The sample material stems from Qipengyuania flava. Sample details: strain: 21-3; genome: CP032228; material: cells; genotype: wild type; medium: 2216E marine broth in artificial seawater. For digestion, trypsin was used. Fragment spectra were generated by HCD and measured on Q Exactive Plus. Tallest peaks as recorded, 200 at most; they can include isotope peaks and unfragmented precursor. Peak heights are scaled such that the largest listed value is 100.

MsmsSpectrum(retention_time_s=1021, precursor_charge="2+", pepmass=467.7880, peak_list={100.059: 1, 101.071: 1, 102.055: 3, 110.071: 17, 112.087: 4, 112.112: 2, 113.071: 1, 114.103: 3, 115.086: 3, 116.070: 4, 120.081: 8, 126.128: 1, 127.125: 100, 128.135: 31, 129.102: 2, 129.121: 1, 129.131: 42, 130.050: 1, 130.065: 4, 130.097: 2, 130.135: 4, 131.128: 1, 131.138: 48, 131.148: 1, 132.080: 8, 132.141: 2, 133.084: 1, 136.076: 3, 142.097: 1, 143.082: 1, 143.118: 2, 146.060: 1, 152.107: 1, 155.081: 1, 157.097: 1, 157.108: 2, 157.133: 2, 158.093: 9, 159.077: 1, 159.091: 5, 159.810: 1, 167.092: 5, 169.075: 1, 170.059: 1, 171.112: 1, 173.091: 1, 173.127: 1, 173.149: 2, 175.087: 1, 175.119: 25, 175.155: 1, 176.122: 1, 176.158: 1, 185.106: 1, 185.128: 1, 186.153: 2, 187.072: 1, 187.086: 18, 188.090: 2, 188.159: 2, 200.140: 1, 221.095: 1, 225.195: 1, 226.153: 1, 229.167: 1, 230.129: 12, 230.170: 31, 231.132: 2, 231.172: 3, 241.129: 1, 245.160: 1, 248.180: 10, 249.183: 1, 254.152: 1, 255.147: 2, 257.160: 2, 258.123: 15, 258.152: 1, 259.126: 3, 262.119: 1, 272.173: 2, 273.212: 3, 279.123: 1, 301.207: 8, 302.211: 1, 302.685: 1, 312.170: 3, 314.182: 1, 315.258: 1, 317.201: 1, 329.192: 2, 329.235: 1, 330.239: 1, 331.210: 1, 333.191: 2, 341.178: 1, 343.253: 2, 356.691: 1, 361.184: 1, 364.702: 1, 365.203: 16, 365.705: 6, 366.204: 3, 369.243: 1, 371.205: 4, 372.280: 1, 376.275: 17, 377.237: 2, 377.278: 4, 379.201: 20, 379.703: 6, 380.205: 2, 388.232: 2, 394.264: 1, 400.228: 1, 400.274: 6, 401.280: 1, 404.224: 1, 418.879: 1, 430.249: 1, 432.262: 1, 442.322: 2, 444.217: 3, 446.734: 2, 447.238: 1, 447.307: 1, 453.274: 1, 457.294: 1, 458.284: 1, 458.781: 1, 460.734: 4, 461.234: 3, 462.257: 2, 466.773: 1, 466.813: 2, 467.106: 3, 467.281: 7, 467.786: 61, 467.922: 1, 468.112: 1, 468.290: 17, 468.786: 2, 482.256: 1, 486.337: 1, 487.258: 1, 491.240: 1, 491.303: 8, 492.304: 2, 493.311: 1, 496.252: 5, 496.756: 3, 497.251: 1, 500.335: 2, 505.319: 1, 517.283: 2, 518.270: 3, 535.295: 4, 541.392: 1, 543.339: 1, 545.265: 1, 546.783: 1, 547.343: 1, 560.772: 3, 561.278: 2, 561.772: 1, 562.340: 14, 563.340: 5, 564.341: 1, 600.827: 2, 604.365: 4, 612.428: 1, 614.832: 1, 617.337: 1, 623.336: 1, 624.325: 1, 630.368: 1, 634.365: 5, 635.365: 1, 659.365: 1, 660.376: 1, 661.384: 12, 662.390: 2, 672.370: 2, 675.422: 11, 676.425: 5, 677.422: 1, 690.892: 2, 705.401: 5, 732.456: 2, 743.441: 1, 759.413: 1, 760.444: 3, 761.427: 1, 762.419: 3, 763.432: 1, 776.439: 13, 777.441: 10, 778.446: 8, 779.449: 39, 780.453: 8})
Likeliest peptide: [+229.1629]-AVFGGVR
Reliability: 99%
Modified residues: a TMT 6/10/11-plex tag on the N-terminus
Chemical formula: C40[13C]4H72N11[15N]O10
Mass error: +1.7 ppm
Matched intensity: 50%
Bond coverage: 6 of 6
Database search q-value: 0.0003
Species: Qipengyuania flava
Measured neutral mass: 933.561 Da
Marked peaks: 112.087 = Imm-R-17; 120.081 = Imm-F; 126.128 = reporter ion; 127.125 = reporter ion; 128.135 = reporter ion; 129.131 = reporter ion; 130.135 = reporter ion; 131.138 = reporter ion; 131.148 = reporter ion; 132.141 = reporter ion isotope; 157.108 = y1-18; 158.093 = y1-17; 175.119 = y1; 176.122 = y1 isotope; 230.170 = intact tag; 231.172 = intact tag isotope; 257.160 = y2-17; 262.119 = int. FGG; 273.212 = a1; 301.207 = b1; 302.211 = b1 isotope; 314.182 = y3-17; 331.210 = y3; 361.184 = int. VFGG; 371.205 = y4-17; 372.280 = a2; 388.232 = y4; 400.274 = b2; 401.280 = b2 isotope; 458.781 = precursor-18^2; 467.786 = precursor^2; 468.290 = precursor^2 isotope; 518.270 = y5-17; 535.295 = y5; 547.343 = b3; 604.365 = b4; 617.337 = y6-17; 634.365 = y6; 635.365 = y6 isotope; 661.384 = b5; 662.390 = b5 isotope; 732.456 = a6; 760.444 = b6